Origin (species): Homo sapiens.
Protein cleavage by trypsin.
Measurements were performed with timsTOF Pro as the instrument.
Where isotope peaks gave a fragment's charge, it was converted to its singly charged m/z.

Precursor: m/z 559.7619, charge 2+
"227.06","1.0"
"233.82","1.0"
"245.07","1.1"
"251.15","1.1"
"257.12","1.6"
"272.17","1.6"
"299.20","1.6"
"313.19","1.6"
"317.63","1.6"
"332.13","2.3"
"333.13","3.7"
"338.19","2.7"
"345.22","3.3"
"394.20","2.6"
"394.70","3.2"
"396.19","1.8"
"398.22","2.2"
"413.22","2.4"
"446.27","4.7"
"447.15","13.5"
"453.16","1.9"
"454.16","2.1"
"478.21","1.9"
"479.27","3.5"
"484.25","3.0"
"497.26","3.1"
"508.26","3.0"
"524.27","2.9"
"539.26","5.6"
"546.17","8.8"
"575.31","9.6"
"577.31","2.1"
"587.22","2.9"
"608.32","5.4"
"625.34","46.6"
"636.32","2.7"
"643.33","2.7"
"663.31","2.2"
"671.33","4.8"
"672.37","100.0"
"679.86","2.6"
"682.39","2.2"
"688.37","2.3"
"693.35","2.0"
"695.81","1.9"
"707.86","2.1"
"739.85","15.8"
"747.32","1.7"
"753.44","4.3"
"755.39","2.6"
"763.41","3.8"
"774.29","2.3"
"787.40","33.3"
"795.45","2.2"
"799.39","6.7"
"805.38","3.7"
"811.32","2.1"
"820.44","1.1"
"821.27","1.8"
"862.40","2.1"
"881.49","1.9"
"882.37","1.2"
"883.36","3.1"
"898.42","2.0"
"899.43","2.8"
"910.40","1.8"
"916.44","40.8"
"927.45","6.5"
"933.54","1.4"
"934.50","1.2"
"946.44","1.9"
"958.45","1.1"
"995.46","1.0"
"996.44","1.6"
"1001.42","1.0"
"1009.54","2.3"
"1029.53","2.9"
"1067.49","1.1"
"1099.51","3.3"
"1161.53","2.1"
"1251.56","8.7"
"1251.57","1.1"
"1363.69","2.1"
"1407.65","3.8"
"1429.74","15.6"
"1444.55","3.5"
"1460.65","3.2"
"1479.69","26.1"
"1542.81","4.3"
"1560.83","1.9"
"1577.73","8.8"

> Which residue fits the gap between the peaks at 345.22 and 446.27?
The interval measures 101.05 and matches threonine (T), residue mass 101.05.

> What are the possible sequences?
CVEDPETGLR
Certainty: very high

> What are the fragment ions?
332.13 is b3+; 345.22 is y3+; 394.20 is y7++; 446.27 is y4+; 447.15 is b4+; 508.26 is y9++; 575.31 is y5+; 672.37 is y6+; 774.29 is b7+; 787.40 is y7+; 898.42 is y8-H2O+; 916.44 is y8+